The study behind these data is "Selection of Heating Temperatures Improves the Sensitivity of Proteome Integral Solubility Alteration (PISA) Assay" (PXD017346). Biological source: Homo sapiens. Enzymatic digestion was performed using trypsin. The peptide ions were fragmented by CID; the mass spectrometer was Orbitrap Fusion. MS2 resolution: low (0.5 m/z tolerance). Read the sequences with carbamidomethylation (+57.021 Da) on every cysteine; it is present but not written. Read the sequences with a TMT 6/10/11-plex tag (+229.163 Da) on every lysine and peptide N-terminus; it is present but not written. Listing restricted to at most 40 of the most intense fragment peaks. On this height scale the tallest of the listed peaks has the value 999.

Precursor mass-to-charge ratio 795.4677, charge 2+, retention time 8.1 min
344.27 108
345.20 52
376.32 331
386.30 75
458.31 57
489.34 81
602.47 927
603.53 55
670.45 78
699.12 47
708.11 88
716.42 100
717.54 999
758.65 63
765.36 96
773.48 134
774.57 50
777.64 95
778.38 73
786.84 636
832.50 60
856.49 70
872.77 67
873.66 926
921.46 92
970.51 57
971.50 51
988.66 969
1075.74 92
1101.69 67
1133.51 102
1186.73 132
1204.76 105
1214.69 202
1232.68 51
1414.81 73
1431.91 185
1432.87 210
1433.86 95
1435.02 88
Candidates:
- REATADDLIK [99%]
Formula: C63[13C]8H122N16[15N]2O22; Bonds covered: 7 of 9; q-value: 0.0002; Taxon: Homo sapiens
Peaks accounted for: y1 = 376.32, b1 = 386.30, y2 = 489.34, y3 = 602.47, y3 13C = 603.53, b4-NH3 = 670.45, y4 = 717.54, b5 = 758.65, precursor-H2O^2 = 786.84, y5 = 832.50, b6-NH3 = 856.49, b6 = 873.66, b7-H2O = 970.51, b7 = 988.66, y8 = 1075.74, b8 = 1101.69, y9-H2O or a9 = 1186.73, y9 = 1204.76, b9 = 1214.69